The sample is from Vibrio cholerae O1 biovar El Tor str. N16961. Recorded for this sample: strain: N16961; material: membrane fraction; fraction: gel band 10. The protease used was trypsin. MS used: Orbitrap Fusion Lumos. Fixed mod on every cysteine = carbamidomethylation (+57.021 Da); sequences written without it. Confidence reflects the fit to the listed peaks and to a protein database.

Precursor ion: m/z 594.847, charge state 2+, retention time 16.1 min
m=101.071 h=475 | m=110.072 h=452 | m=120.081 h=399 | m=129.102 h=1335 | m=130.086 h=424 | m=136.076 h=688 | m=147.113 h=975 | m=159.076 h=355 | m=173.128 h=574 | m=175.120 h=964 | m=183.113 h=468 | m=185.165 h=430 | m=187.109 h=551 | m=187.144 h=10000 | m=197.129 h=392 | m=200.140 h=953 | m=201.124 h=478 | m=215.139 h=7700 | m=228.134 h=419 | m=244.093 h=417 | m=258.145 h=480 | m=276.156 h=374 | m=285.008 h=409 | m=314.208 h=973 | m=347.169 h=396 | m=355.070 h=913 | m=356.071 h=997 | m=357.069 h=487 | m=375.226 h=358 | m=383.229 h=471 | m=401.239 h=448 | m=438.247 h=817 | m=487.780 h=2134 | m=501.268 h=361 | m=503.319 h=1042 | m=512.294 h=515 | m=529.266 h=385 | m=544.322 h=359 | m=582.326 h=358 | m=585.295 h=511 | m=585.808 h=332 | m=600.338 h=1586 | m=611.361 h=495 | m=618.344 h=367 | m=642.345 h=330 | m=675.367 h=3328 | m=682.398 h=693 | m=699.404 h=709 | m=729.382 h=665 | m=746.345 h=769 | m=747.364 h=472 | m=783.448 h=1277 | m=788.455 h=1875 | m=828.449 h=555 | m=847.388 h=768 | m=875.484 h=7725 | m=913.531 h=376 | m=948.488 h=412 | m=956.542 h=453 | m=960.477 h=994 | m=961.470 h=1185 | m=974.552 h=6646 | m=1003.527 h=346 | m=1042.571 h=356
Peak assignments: 129.102: y1-H2O, 130.086: y1-NH3, 147.113: y1, 173.128: internal-SL-CO, 183.113: internal-SL-H2O, 187.109: internal-VS, 187.144: a2, 197.129: b2-H2O, 201.124: internal-SL, 215.139: b2, 258.145: y2-H2O, 276.156: y2, 314.208: b3, 375.226: y3, 383.229: b4-H2O, 401.239: b4, 438.247: y8++, 487.780: y9++, 503.319: y4, 544.322: y10++, 600.338: y5-H2O, 618.344: y5, 675.367: y6, 788.455: y7, 875.484: y8, 913.531: b9, 956.542: y9-H2O, 974.552: y9, 1042.571: b10
ID: TLVSLGDKVEK - confident
Modifications: none | Molecular formula: C52H93N13O18 | Explained intensity: 72% | Cleavages seen: 10 of 10 | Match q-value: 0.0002 | Protein match: Succinylglutamate desuccinylase/Aspartoacylase catalytic domain-containing protein (VC_2282, Q9KPT0) | Residues: 271-281